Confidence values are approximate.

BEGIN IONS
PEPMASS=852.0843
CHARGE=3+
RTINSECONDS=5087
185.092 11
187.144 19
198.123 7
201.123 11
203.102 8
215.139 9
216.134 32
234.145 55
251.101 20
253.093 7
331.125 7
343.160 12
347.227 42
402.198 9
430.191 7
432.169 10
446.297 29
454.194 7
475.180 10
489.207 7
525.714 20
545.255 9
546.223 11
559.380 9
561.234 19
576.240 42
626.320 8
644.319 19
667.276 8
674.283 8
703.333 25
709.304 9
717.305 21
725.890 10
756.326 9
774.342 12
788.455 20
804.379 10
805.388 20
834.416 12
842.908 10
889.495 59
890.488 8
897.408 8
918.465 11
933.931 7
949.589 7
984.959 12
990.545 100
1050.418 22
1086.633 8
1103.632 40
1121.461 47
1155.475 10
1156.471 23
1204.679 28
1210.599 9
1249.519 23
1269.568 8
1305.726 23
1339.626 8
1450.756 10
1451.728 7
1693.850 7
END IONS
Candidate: SKADC(+71.04)PTM(+15.99)EAQTTLTTNDIVISK, good, 90%
Modified residues: propionamide on C5 and oxidation on M8
Formula: C105H180N28O41S2
Monoisotopic mass: 2553.2302 Da
Mass error: +0.3 ppm
Intensity explained: 69%
Protein match: Protein Red (Ik, Q9Z1M8)
Position in protein: 259-281
Organism: Mus musculus
Neutral mass: 2553.231 Da
Residues the ladder does not order: S1-K2, A3-D4, P6-T7, M8-E9, N17-D18, S22-K23
Labelled peaks:
internal TT-18 185.092
b2-18 198.123
internal IS 201.123
internal TT 203.102
y4-17^2 215.139
b2 216.134
y2 234.145
internal TND 331.125
internal NDI 343.160
y3 347.227
b4 402.198
internal EAQT 430.191
internal TTND 432.169
y4 446.297
b9^2 525.714
internal PTM(+15.99)EA 546.223
y5 559.380
b10^2 561.234
b5 576.240
b12-17^2 667.276
internal PTM(+15.99)EAQ 674.283
b13-18^2 717.305
b7-18 756.326
b7 774.342
y7 788.455
y8 889.495
y9 990.545
b9 1050.418
y10 1103.632
b10 1121.461
y11 1204.679
b11 1249.519
y12 1305.726

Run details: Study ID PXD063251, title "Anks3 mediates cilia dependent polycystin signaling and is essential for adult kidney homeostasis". The analysed material came from Mus musculus. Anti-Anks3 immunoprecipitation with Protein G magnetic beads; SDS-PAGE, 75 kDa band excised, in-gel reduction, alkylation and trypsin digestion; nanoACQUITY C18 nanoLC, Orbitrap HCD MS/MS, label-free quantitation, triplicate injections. Experimental condition: strain: Pkd1 flox/flox; Pax8rtTA; TetOCre; material: primary kidney cell culture; extract: anti-Anks3 immunoprecipitate, 75 kDa gel band. Enzymatic digestion was performed using trypsin. MS instrument: Q Exactive Plus.